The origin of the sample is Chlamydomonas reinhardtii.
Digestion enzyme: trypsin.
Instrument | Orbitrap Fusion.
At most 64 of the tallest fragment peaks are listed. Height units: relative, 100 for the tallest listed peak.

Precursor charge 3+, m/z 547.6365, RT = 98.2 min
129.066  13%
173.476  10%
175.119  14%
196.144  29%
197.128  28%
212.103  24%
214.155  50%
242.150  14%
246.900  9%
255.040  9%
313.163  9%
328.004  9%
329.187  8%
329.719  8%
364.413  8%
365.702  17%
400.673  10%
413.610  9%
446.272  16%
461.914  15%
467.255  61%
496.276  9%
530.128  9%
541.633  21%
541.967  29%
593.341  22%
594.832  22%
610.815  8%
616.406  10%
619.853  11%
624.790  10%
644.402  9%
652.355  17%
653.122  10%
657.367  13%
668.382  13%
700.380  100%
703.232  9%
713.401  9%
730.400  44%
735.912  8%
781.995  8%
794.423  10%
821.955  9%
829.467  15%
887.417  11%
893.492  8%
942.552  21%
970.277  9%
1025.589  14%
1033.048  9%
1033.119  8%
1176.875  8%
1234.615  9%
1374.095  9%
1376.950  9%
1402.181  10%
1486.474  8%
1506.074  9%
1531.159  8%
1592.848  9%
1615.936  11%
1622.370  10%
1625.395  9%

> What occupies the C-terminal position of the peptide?
Arginine (R)

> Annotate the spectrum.
y12^2 = 700.380; y12^3 = 467.255; a2 = 214.155; y6 = 730.400; p-18^3 M+1 = 541.967; PN internal = 212.103; y10^2 = 594.832; y5 = 593.341; y8 = 942.552; p-18^3 = 541.633; y6^2 = 365.702; y4 = 446.272; y7 = 829.467; b2 = 242.150; y9-64 = 1025.589; y1 = 175.119; y12-64^2 = 668.382; b7-18 = 794.423; b8-18 = 893.492

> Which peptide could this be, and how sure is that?
QLPNVM(ox)LVHFSALR [firm]